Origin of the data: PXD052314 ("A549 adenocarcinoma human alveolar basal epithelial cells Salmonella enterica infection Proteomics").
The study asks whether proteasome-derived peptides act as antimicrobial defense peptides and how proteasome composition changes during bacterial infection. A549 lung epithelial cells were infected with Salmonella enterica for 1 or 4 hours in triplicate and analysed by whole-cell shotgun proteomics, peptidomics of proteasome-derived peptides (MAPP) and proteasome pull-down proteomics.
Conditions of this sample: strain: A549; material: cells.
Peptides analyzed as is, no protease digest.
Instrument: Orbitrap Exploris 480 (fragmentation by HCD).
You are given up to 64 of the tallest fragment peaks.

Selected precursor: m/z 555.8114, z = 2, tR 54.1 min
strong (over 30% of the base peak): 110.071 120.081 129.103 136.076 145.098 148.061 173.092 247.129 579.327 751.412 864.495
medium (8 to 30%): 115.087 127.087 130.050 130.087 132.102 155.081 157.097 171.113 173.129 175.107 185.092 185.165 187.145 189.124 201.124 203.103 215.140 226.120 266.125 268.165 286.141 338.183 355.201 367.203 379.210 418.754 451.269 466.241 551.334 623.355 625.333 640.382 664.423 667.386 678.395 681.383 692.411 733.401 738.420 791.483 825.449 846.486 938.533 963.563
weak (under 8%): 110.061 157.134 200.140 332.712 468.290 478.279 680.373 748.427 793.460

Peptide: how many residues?
It has 10 residues.

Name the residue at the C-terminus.
E (glutamate).

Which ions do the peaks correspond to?
148.061 (y1), 247.129 (y2), 625.333 (y5), 738.420 (y6), 825.449 (y7), 938.533 (y8), 173.092 (b2), 623.355 (b6), 751.412 (b7), 864.495 (b8), 963.563 (b9), 130.050 (y1-H2O), 155.081 (b2-H2O), 268.165 (b3-H2O), 355.201 (b4-H2O), 733.401 (b7-H2O), 367.203 (b7-H2O 2+), 846.486 (b8-H2O), 145.098 (a2), 173.129 (LS-CO internal), 187.145 (TL-CO internal), 201.124 (LS internal), 215.140 (TL internal), 266.125 (HQ internal), 338.183 (SIH internal), 379.210 (IHQ internal), 451.269 (LSIH internal), 466.241 (SIHQ internal), 478.279 (HQLV internal), 110.071 (imm H)

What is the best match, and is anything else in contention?
1. ATLSIHQLVE (prob. 0.99)

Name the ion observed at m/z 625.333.
Ion y5 is the peak at m/z 625.333: the last 5 residues (HQLVE), charge 1+.

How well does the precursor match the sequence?
m/z calculated: 555.8113. Resulting error: +0.2 ppm.

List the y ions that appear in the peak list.
y1, y2, y5, y6, y7 and y8.

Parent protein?
Tubulin beta-3 chain (TUBB3, Q13509, Homo sapiens), residues 185 to 194.